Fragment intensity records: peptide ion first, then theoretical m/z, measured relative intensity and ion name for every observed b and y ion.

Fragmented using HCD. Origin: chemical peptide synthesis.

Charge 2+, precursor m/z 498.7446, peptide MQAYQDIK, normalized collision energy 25
- 737.383 | 1000 y6,
- 260.106 | 479 b2,
- 260.197 | 207 y2,
- 666.346 | 181 y5,
- 865.441 | 169 y7,
- 331.143 | 126 b3,
- 433.224 | 72 y7²⁺,
- 147.113 | 60 y1,
- 503.282 | 53 y4,
- 375.224 | 48 y3,
- 494.207 | 19 b4,
- 622.265 | 9 b5,
- 850.376 | 9 b7,
- 333.676 | 7 y5²⁺,
- 369.195 | 2 y6²⁺

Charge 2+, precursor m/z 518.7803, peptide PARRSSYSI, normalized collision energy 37
- 219.134 | 1000 y2,
- 453.233 | 737 b8²⁺,
- 132.102 | 618 y1,
- 409.717 | 253 b7²⁺,
- 241.153 | 198 b4²⁺,
- 284.669 | 185 b5²⁺,
- 328.185 | 167 b6²⁺,
- 470.254 | 133 y8²⁺,
- 712.362 | 119 y6,
- 169.097 | 96 b2

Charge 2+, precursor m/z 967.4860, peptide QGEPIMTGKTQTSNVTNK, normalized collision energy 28
- 810.425 | 1000 y15²⁺,
- 1278.665 | 243 y12,
- 362.203 | 241 y3,
- 903.457 | 194 y17²⁺,
- 315.130 | 181 b3,
- 1409.705 | 172 y13,
- 992.501 | 167 y9,
- 1177.617 | 155 y11,
- 525.267 | 120 b5,
- 763.394 | 113 y7,
- 261.156 | 113 y2,
- 874.946 | 103 y16²⁺,
- 1619.842 | 91 y15,
- 662.347 | 87 y6,
- 656.307 | 86 b6,
- 891.453 | 71 y8,
- 757.355 | 67 b7,
- 147.113 | 44 y1,
- 705.356 | 43 y13²⁺,
- 461.272 | 43 y4,
- 575.315 | 38 y5,
- 942.471 | 35 b9,
- 894.433 | 27 b17²⁺,
- 186.087 | 26 b2,
- 786.888 | 26 b15²⁺